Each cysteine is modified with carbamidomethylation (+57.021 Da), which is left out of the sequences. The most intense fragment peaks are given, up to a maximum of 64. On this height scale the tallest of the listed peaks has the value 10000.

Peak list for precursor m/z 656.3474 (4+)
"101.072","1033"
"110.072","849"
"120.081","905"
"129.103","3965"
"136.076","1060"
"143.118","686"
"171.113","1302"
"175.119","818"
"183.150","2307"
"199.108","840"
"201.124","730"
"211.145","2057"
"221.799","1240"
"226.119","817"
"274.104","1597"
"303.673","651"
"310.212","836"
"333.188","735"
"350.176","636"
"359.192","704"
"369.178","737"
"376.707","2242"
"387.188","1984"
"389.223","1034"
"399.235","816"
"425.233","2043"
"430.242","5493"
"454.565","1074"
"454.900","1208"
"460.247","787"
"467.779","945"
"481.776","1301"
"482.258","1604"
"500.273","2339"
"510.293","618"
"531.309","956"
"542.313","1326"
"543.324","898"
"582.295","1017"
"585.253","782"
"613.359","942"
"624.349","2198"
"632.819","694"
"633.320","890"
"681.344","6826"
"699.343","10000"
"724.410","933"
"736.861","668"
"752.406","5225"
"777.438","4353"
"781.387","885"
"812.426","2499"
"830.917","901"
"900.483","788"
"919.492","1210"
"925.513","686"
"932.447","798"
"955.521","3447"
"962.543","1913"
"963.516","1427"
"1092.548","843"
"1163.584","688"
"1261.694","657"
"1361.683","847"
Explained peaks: 681.34 [y13++] | 430.24 [y4+] | 752.41 [b6+] | 777.44 [y7+] | 183.15 [int. LP-CO] | 376.71 [b6++] | 624.35 [b5+] | 211.15 [int. LP] | 425.23 [b7++] | 962.54 [b8+] | 482.26 [y9++] | 171.11 [int. VA] | 481.78 [b8++] | 454.90 [y13+++ iso1] | 454.57 [y13+++] | 389.22 [y7++] | 101.07 [immonium Q] | 582.30 [y11++] | 531.31 [b9++] | 724.41 [a6+] | 830.92 [y16++] | 543.32 [y5+] | 633.32 [y12++ iso1] | 781.39 [y15++] | 110.07 [immonium H] | 1361.68 [y13+] | 1092.55 [y10+] | 199.11 [int. PT] | 310.21 [int. PLV] | 175.12 [y1+] | 226.12 [int. PQ] | 399.24 [b3+] | 585.25 [int. PTAEGE] | 333.19 [y3+] | 632.82 [y12++] | 1163.58 [y11+] | 143.12 [int. VA-CO] | 736.86 [y14-H2O++] | 1261.69 [b11+] | 303.67 [b5-H2O++] | 510.29 [int. PLVAE]
Candidate: Q(+0.98)RLPQQPLVAEPTAEGEPHLPTGR
Conf.: 95%
Other possibilities: none close
Modified residues: deamidation on Q1; Chemical formula: C114H184N34O37; Calculated mass: 2621.3562 Da; Error: +1.6 ppm; Intensity explained: 61%; Cleavages seen: 16 of 23; Taxon: Homo sapiens; Precursor neutral mass: 2621.360 Da

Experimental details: The biological material was derived from Homo sapiens. Recorded for this sample: material: bladder tissue; method: LC-MS/MS, Q Exactive HF. Fragmentation type: HCD.